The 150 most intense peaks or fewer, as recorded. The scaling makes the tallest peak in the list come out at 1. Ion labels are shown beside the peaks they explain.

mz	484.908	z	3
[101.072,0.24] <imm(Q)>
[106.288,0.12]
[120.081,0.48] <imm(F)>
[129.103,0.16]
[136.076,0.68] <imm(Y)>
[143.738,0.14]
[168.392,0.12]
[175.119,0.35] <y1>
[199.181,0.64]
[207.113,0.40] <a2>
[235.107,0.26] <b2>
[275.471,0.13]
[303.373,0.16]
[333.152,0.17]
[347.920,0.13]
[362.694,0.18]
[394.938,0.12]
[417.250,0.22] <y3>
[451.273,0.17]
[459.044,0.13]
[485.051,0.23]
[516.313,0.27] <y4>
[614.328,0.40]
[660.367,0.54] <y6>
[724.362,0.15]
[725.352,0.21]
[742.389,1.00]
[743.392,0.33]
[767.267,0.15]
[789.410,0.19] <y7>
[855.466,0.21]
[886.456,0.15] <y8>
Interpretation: AYFGQPEGSVIER
Assignment confidence: very high
Formula: C65H97N17O21; Theoretical neutral mass: 1451.7045 Da

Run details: Protease for the digest: trypsin. MS2 spectra: HCD, acquired on Q Exactive.